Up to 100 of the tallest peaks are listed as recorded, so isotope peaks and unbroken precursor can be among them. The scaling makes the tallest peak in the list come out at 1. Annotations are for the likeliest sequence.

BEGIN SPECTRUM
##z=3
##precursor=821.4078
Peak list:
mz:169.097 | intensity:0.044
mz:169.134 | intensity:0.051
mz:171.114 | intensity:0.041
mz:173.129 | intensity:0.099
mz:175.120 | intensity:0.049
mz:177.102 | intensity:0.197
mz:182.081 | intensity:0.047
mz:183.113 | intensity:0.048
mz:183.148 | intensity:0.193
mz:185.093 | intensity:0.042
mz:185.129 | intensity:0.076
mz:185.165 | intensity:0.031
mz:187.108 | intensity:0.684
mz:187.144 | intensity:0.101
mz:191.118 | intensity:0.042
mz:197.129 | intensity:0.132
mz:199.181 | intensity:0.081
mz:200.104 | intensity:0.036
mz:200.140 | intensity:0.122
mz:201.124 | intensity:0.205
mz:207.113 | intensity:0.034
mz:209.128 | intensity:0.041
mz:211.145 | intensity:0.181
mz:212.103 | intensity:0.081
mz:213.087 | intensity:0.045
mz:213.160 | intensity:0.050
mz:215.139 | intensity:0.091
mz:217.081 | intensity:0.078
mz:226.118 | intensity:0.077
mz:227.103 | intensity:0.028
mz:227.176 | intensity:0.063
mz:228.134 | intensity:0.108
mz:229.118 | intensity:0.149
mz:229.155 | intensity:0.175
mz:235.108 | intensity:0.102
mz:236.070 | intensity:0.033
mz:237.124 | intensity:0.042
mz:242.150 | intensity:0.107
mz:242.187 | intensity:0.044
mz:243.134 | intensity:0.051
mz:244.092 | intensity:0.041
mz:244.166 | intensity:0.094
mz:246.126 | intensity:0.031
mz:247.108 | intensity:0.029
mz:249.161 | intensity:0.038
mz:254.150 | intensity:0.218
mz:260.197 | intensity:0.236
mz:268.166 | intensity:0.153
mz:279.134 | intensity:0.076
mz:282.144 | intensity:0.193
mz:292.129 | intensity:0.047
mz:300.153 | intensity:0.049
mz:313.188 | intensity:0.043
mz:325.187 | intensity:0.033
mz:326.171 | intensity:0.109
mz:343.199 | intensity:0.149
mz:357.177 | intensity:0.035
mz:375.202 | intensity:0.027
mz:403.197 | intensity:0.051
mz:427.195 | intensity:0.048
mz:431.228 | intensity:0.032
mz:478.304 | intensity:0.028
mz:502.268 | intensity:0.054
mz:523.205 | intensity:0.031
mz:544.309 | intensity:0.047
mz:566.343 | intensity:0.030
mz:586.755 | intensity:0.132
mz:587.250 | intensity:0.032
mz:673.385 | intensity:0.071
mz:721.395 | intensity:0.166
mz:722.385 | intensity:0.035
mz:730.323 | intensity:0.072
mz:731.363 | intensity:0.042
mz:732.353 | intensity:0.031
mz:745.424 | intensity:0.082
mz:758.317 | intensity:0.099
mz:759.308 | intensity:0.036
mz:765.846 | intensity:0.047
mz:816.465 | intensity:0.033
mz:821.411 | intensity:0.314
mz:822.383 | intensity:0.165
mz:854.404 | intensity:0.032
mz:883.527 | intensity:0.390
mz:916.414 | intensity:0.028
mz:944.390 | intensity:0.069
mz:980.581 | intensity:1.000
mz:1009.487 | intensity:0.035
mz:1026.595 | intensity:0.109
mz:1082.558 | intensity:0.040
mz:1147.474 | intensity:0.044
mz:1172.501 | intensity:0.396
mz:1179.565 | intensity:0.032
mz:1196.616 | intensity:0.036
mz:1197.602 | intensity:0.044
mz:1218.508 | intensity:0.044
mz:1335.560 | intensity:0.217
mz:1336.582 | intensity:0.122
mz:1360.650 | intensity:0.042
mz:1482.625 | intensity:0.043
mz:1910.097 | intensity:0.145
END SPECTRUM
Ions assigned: {"177.102": "a(1)", "242.187": "y(2)-H2O", "260.197": "y(2)", "292.129": "b(2)", "357.177": "int. QDL", "478.304": "int. PPLAV", "586.755": "b(9) 2+", "673.385": "y(6)", "758.317": "b(6)", "821.411": "prec 3+", "883.527": "y(8)", "944.390": "b(7)", "980.581": "y(9)", "1172.501": "b(9)", "1335.560": "b(10)", "1482.625": "b(11)"}
Best candidate: [Carbamidomethyl]-FSEAEHWLDYFPPLAVQDLK - 25% or FSEAEH[Carbamidomethyl]WLDYFPPLAVQDLK - 10% or other - 65%
These differ only in where the modification sits.

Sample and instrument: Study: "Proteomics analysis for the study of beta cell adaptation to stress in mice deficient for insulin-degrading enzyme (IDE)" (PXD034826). Material from Mus musculus was analysed. Recorded for this sample: strain: NOD; material: pancreatic islets. Digestion: trypsin. For these measurements the instrument was timsTOF. Multiply charged fragments may be listed at their singly charged m/z, since the data were charge-deconvoluted.